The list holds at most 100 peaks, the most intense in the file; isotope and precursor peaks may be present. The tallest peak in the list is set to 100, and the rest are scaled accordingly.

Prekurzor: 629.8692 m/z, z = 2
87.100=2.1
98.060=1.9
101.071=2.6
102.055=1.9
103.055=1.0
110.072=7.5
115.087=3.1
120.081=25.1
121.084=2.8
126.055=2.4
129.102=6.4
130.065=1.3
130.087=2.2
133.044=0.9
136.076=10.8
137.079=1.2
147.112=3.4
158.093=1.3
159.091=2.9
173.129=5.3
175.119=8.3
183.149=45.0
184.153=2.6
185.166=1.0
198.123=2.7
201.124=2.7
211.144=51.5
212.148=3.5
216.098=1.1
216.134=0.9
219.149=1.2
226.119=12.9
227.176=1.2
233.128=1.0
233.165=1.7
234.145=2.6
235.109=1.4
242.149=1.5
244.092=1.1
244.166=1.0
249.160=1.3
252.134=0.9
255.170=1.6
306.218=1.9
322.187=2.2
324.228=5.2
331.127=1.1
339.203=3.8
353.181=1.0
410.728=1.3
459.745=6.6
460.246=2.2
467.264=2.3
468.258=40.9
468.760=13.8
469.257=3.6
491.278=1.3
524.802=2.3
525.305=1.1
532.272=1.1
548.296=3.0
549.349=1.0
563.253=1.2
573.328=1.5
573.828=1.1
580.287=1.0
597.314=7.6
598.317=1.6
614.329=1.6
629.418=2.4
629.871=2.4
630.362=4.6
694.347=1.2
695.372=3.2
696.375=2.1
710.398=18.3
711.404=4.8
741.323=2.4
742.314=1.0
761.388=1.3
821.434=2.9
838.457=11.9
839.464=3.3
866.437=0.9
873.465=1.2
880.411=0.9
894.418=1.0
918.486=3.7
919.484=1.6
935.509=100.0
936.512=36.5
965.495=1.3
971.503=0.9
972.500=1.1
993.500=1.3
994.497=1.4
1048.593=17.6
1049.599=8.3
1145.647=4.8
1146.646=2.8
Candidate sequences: {"LPLPQLQFFR": "99%"}
Mods: none
Matched intensity: 81%
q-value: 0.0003
Measured neutral mass: 1257.724 Da
Interpreted peaks:
- immonium Q, 101.071
- immonium F, 120.081
- immonium F isotope, 121.084
- y1-NH3, 158.093
- y1, 175.119
- a2, 183.149
- a2 isotope, 184.153
- internal-PQ-CO, 198.123
- b2, 211.144
- b2 isotope, 212.148
- internal-PQ, 226.119
- internal-QL, 242.149
- b3-H2O, 306.218
- y2, 322.187
- b3, 324.228
- internal-LPQ, 339.203
- y7-NH3++, 459.745
- y7-NH3++ isotope, 460.246
- internal-PQLQ, 467.264
- y7++, 468.258
- y7++ isotope, 468.760
- y7++ 2nd isotope, 469.257
- y8++, 524.802
- y8++ isotope, 525.305
- y9++, 573.328
- y9++ isotope, 573.828
- y4-NH3, 580.287
- y4, 597.314
- y4 isotope, 598.317
- internal-PQLQF, 614.329
- prec++, 629.871
- y5, 710.398
- y5 isotope, 711.404
- y6-NH3, 821.434
- y6, 838.457
- y6 isotope, 839.464
- y7-NH3, 918.486
- y7-NH3 isotope, 919.484
- y7, 935.509
- y7 isotope, 936.512
- y8, 1048.593
- y8 isotope, 1049.599
- y9, 1145.647
- y9 isotope, 1146.646

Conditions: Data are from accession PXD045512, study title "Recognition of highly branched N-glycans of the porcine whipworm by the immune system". The sample was taken from Trichuris suis. The study characterises N-glycans of the porcine whipworm Trichuris suis and tests their recognition by lectins, C-reactive protein and infected pig sera using a natural glycan microarray. The deposited LC-MS/MS run is a proteomic identification of a selected SDS-PAGE gel band from worm material. Proteins were subjected to digestion with trypsin. MS instrument: Q Exactive.